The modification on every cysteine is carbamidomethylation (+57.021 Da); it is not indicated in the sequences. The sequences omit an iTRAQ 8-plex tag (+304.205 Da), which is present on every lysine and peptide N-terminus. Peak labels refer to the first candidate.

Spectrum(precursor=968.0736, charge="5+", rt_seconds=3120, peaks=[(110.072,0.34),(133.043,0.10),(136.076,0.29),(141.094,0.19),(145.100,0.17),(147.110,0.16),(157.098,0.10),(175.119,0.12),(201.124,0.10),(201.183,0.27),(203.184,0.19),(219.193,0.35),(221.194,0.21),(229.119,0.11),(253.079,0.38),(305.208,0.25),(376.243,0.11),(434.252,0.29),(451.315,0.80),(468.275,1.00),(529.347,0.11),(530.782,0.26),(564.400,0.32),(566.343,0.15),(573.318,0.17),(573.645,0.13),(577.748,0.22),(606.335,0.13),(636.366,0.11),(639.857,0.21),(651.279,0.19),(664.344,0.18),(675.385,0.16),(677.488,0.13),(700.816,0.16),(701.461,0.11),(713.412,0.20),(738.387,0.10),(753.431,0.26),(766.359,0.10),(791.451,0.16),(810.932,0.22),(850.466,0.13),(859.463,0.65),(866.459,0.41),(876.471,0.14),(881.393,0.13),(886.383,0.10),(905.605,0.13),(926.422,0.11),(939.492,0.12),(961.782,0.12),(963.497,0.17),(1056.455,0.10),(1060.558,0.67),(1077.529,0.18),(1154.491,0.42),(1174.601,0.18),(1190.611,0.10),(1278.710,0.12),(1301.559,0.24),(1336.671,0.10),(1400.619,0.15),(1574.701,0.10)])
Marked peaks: 451.315 y1 +K | 564.400 y2 +L | 701.461 y3 +H | 1278.710 y8 | 639.857 y8 2+ | 675.385 y9 2+ +A | 753.431 y11 2+ +GV | 468.275 b1 +Y | 636.366 b3 +PA | 866.459 b5 +TE | 963.497 b6 +P | 850.466 y13-NH3 2+ | 110.072 H immonium | 133.043 C(cam) immonium | 136.076 Y immonium
Match: YPATEPTDTDQLDIFNSDDYQLLCPNGVAPVHEDHLK, 0.90
Elemental formula: C199[13C]14H323N53[15N]2O71S | Calculated mass: 4835.3486 Da | Error: -3.5 ppm | Intensity explained: 32% | Order taken from the database: P2-A3, T4-E5, T7-N26, G27-V28, P30-D34
Further peaks fit a co-eluting peptide: ETACNSGEFVVDLNPSYFDK, 3+, precursor 967.48. Ions: 566.343 y2 | 606.335 b3 | 713.412 y3 | 876.471 y4 | 1060.558 y6 | 1174.601 y7

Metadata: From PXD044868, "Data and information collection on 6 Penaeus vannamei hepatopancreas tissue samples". Sample from Penaeus vannamei. Conditions of this sample: material: hepatopancreas; treatment: white spot syndrome virus infection; time: 12 h post infection. The digest was prepared with trypsin. Instrument = Q Exactive HF.